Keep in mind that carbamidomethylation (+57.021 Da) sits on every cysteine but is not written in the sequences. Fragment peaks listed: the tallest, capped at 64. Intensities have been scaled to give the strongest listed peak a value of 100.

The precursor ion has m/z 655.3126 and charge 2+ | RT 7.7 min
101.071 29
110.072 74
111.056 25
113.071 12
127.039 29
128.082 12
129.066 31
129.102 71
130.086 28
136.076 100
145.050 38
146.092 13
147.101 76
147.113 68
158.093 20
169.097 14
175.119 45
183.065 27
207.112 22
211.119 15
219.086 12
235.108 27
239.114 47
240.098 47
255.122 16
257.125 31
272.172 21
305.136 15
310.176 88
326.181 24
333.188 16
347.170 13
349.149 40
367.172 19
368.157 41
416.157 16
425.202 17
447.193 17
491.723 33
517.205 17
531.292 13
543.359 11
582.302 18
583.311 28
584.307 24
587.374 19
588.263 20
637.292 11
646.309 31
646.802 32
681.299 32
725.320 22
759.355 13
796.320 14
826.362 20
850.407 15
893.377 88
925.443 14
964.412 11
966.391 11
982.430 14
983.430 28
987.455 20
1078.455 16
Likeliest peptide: QQQVTHYDYK - very high
Modified residues: none
Formula: C58H84N16O19
Intensity explained: 49%
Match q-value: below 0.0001
Species: Chlamydomonas reinhardtii
Neutral mass: 1308.611 Da
Annotation:
101.071 29 a1
110.072 74 Imm-H
111.056 25 unknown
113.071 12 unknown
127.039 29 unknown
128.082 12 unknown
129.066 31 unknown
129.102 71 y1-H2O
130.086 28 y1-NH3
136.076 100 Imm-Y
145.050 38 unknown
146.092 13 unknown
147.101 76 unknown
147.113 68 y1
158.093 20 unknown
169.097 14 unknown
175.119 45 unknown
183.065 27 unknown
207.112 22 unknown
211.119 15 unknown
219.086 12 unknown
235.108 27 unknown
239.114 47 b2-H2O
240.098 47 b2-NH3
255.122 16 unknown
257.125 31 b2
272.172 21 unknown
305.136 15 unknown
310.176 88 y2
326.181 24 unknown
333.188 16 unknown
347.170 13 unknown
349.149 40 unknown
367.172 19 b3-H2O
368.157 41 b3-NH3
416.157 16 int HYD
425.202 17 y3
447.193 17 unknown
491.723 33 b8-H2O++
517.205 17 int THYD
531.292 13 unknown
543.359 11 unknown
582.302 18 unknown
583.311 28 unknown
584.307 24 unknown
587.374 19 unknown
588.263 20 y4
637.292 11 unknown
646.309 31 p-H2O++
646.802 32 p-NH3++
681.299 32 unknown
725.320 22 y5
759.355 13 unknown
796.320 14 unknown
826.362 20 y6
850.407 15 unknown
893.377 88 unknown
925.443 14 y7
964.412 11 unknown
966.391 11 unknown
982.430 14 b8-H2O
983.430 28 b8-NH3
987.455 20 unknown
1078.455 16 unknown

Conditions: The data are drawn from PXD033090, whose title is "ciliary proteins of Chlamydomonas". The analysed material came from Chlamydomonas reinhardtii. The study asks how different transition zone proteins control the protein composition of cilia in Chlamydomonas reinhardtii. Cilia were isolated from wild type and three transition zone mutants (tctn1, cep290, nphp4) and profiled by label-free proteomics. Experimental condition: strain: 21gr (CC-1690, mt+); genotype: wild type; material: cilia. Proteins were proteolysed with trypsin. Mass spectrometer: Q Exactive HF. Fragmentation method: HCD.